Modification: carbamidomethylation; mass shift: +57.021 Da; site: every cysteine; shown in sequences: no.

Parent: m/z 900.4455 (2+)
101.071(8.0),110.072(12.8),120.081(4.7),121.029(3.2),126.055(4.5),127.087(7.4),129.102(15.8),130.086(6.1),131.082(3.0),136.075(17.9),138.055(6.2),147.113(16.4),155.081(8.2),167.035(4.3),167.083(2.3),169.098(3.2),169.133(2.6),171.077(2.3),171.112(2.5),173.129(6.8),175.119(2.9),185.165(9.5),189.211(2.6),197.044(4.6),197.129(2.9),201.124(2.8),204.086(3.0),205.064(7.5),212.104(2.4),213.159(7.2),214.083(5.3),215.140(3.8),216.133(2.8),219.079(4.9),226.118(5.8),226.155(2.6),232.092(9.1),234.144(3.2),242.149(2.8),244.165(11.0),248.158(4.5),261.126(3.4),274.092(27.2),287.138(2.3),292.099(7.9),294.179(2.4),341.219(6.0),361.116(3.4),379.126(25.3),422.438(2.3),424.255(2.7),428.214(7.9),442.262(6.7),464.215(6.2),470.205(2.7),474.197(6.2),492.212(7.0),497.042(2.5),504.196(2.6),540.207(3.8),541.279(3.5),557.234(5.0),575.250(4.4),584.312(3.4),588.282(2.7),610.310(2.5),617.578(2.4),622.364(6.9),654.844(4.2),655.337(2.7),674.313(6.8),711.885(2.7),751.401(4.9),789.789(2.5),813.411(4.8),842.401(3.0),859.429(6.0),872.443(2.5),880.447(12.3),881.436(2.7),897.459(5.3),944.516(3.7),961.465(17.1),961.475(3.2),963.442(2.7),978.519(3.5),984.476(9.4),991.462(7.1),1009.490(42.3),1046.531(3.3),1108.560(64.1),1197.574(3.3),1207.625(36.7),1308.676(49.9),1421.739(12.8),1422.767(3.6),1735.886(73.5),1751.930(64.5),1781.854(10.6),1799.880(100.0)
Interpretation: SSGM(ox)LTVVEEEARFTK - high
Modifications: oxidation on M4; Elemental formula: C76H126N20O28S; Calculated mass: 1798.8771 Da; Mass error: -0.4 ppm; Explained intensity: 47%; Backbone bonds with an ion: 12 of 15; Neutral mass: 1798.876 Da; Order taken from the database: A12-F14
Fragment annotation: precursor (1799.880), y9 (1108.560), y11 (1308.676), y8 (1009.490), y10 (1207.625), b4 (379.126), y1 (147.113), y1-H2O (129.102), y7 (880.447), b3 (232.092), b5-CH4SO (428.214), b5 (492.212), y5 (622.364), b7-H2O (674.313), b5-H2O (474.197), a5 (464.215), y1-NH3 (130.086), b3-H2O (214.083), y6 (751.401), y14++ (813.411), imm. F (120.081), y2 (248.158), b6-H2O (575.250), y11++ (654.844), b4-H2O (361.116)

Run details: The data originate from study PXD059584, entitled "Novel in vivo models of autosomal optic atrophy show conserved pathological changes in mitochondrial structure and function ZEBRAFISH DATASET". In terms of species, the sample is from Danio rerio. The study tests how loss of Opa1, the gene behind autosomal optic atrophy, affects mitochondrial proteins in vivo, using zebrafish opa1 crispant larvae. Heads of opa1 crispant and buffer-injected control larvae at about 123 hours post fertilisation were compared by label-free proteomics. Enzyme: trypsin. The experiment used Q Exactive as its mass spectrometer. Fragment m/z values are singly charged equivalents where a charge could be assigned, and as recorded otherwise.